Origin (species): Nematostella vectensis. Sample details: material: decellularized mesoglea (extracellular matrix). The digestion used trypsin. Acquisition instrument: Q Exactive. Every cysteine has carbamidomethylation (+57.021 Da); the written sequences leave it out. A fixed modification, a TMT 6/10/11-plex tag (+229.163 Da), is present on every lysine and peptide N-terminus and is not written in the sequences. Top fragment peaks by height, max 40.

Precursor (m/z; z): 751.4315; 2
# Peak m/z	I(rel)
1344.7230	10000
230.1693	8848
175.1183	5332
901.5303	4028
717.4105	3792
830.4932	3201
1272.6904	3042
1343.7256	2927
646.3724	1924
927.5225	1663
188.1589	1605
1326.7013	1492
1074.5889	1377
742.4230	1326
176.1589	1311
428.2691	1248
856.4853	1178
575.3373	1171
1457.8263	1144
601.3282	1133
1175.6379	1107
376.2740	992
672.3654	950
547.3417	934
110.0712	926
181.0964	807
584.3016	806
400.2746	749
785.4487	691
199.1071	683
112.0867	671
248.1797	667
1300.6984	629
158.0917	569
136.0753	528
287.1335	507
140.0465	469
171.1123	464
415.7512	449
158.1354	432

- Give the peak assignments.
  tag ion	230.17
y1	175.12
b7	901.53
b5	717.41
b6	830.49
b4	646.37
y9	927.52
y10	1074.59
p-H2O^2	742.42
b2	428.27
y8	856.49
b3	575.34
y5	601.33
y11	1175.64
y6	672.37
a3	547.34
internal PT-H2O	181.10
y5-NH3	584.30
a2	400.27
y7	785.45
internal PT	199.11
Imm-R-NH3	112.09
y1-NH3	158.09
y2-NH3	287.13
internal PT-CO	171.11

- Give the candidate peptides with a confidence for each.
  PTFAALAPTVER - 0.99

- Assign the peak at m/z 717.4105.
  The ion at m/z 717.4105 is b5, corresponding to the first 5 residues (PTFAA), charge 1+.

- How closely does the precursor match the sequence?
  The calculated m/z equals 751.4324; accordingly, the error equals -1.2 ppm.

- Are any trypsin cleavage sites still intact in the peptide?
  The peptide contains none.

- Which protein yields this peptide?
  Anoctamin (NEMVEDRAFT_v1g79192, A7REV0), residues 351 to 362.